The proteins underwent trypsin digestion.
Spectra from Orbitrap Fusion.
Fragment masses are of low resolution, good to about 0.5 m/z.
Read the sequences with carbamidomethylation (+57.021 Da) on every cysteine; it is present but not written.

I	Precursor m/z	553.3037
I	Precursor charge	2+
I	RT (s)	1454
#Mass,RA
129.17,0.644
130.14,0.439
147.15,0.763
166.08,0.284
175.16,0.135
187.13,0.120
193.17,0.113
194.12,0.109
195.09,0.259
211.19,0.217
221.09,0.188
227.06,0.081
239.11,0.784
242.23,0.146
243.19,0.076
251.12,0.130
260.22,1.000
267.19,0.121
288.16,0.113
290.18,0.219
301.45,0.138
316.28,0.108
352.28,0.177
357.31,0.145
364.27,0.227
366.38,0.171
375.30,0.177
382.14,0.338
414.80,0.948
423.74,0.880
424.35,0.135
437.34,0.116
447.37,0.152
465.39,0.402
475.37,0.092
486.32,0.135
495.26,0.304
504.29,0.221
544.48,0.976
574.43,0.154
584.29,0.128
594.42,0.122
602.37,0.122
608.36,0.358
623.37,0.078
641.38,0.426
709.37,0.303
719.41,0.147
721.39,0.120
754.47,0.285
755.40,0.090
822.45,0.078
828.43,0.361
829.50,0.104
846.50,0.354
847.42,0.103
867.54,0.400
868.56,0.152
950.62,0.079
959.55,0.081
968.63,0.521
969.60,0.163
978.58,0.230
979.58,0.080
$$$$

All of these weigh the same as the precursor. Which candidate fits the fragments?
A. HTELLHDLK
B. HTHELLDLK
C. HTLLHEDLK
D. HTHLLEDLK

Candidate C: HTLLHEDLK. Matched b and y ions per candidate: 11 for A, 11 for B, 17 for C and 13 for D.

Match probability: 99%
Matched peaks: y_2+ 260.22 | parent-H2O++ 544.48 | b_7++ 423.74 | b_2+ 239.11 | y_1+ 147.15 | y_1-H2O+ 129.17 | y_8+ 968.63 | y_5+ 641.38 | b_4+ 465.39 | y_7+ 867.54 | b_7-H2O+ 828.43 | b_7+ 846.50 | y_6+ 754.47 | y_4+ 504.29 | a_2+ 211.19 | b_2-H2O+ 221.09 | b_3+ 352.28 | y_3+ 375.30 | b_6++ 366.38 | y_8+ iso1 969.60 | a_5+ 574.43 | y_7+ iso1 868.56 | b_4-H2O+ 447.37 | y_2-H2O+ 242.23 | y_4-H2O+ 486.32 | b_5-H2O+ 584.29 | b_5+ 602.37 | a_4+ 437.34 | b_7-H2O+ iso1 829.50 | b_7+ iso1 847.42 | y_6+ iso1 755.40 | b_8+ 959.55 | y_8-H2O+ 950.62 | y_5-H2O+ 623.37